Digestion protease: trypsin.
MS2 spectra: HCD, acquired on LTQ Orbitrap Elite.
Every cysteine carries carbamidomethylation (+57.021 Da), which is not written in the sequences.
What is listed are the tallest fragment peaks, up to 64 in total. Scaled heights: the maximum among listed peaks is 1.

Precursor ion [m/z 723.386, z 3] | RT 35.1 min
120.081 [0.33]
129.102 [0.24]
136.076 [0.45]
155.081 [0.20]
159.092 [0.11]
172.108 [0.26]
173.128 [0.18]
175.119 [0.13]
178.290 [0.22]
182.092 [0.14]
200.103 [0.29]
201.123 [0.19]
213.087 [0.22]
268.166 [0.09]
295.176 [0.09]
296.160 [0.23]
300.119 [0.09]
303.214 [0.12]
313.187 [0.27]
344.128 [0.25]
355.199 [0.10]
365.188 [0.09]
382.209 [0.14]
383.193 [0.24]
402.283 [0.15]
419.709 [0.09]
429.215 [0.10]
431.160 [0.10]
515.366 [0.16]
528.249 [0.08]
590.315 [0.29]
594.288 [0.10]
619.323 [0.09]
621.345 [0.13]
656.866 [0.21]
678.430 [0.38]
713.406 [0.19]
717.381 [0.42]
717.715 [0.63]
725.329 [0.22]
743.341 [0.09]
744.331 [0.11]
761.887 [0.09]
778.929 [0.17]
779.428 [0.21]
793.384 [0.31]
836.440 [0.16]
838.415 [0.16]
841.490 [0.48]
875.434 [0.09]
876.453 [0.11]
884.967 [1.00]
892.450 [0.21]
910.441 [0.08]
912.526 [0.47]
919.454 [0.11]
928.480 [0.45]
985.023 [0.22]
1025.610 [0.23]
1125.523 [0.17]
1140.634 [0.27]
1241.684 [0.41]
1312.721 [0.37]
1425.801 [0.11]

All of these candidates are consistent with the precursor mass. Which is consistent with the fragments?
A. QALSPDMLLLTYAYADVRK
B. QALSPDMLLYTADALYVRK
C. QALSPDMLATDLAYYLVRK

C

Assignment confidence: 0.99
Ion assignments: 129.102: y1-H2O; 136.076: immonium Y; 172.108: a2; 173.128: internal LS-CO; 182.092: b2-H2O; 200.103: b2; 201.123: internal LS; 213.087: internal PD; 295.176: b3-H2O; 296.160: b3-NH3; 300.119: internal SPD; 303.214: y2; 313.187: b3; 344.128: internal PDM; 382.209: b4-H2O; 383.193: b4-NH3; 402.283: y3; 431.160: internal SPDM; 515.366: y4; 528.249: internal PDMLA; 594.288: b6-H2O; 619.323: y16(3+); 621.345: y10(2+); 656.866: y11(2+); 678.430: y5; 713.406: y12(2+); 717.381: p-H2O(3+); 717.715: p-NH3(3+); 725.329: b7-H2O; 743.341: b7; 778.929: y13(2+); 779.428: y13(2+) isotope; 836.440: y14(2+); 838.415: b8-H2O; 841.490: y6; 876.453: y15-NH3(2+); 884.967: y15(2+); 910.441: b9-NH3; 912.526: y7; 928.480: y16(2+); 985.023: y17(2+); 1025.610: y8; 1125.523: b11-H2O; 1140.634: y9; 1241.684: y10; 1312.721: y11; 1425.801: y12